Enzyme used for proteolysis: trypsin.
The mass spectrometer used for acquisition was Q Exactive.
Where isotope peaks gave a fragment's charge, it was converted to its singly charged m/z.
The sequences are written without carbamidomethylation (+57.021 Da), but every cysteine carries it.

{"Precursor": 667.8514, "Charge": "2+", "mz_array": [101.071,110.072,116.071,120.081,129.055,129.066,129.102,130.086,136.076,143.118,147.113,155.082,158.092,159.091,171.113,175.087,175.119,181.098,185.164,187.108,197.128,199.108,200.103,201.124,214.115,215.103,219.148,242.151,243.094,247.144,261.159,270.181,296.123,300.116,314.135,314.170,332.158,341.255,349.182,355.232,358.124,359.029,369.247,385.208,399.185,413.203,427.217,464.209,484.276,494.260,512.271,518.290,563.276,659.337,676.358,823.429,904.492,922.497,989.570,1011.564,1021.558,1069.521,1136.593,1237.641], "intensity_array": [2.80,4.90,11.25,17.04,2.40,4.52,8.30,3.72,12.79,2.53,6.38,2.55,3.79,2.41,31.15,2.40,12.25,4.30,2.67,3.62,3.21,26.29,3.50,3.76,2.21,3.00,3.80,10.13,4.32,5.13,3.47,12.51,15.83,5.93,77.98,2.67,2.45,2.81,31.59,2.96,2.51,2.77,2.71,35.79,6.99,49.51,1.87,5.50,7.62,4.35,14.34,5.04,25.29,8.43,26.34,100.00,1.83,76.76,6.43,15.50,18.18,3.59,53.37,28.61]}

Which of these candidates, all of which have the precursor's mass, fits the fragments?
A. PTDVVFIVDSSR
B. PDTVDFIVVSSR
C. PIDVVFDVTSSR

A = PTDVVFIVDSSR. Matched b and y ion counts: 15 for A, 7 for B and 3 for C.

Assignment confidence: 0.99
Peaks accounted for:
ion	m/z
F immonium	120.081
y1-NH3	158.092
a2	171.113
y1	175.119
b2-H2O	181.098
int(DV-CO)	187.108
b2	199.108
int(DV)	215.103
int(VF-CO)	219.148
int(VF)	247.144
int(FI)	261.159
b3-H2O	296.123
b3	314.135
int(DVV)	314.170
y3-NH3	332.158
y3	349.182
a4	385.208
b4	413.203
y4	464.209
a5	484.276
b5-H2O	494.260
b5	512.271
y5	563.276
b6	659.337
y6	676.358
y7	823.429
y8-H2O	904.492
y8	922.497
y9	1021.558
y10	1136.593
y11	1237.641